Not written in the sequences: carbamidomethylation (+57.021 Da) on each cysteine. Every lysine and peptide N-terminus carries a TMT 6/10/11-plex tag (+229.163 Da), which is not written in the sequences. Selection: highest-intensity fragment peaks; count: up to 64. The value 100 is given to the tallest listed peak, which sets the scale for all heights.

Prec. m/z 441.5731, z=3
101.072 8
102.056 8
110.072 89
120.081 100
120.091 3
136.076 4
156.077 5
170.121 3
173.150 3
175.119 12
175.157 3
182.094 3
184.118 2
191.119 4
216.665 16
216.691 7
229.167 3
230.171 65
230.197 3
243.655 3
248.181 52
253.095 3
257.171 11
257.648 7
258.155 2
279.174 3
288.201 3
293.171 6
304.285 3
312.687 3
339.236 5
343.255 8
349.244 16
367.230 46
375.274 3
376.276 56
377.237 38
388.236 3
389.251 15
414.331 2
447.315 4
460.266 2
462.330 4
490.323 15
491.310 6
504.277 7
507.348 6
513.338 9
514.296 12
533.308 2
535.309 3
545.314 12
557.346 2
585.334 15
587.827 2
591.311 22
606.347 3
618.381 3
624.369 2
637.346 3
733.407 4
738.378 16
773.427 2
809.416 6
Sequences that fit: {"HFAFSDTLR": "99%"}
Modifications: only the fixed ones
Molecular formula: C58[13C]4H92N15[15N]O16
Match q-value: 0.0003
Species: Rattus norvegicus
Order taken from the database: none
Ion assignments:
ion	m/z
y1+	175.12
y2+	288.20
y3+	389.25
y4+	504.28
y5+	591.31
y6+	738.38
y7+	809.42
b1+	367.23
b1++	184.12
b2+	514.30
b3+	585.33
b3++	293.17
a1+	339.24
immonium H	110.07
immonium F	120.08
intact tag	230.17

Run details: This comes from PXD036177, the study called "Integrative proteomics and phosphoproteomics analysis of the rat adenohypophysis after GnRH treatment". Organism(s): Rattus norvegicus. Sample details: material: adenohypophysis; multiplexed conditions: negative control and GnRH (gonadorelin) treated. Peptides were produced with trypsin as the protease. Tandem mass spectra were obtained on Q Exactive HF by means of HCD fragmentation.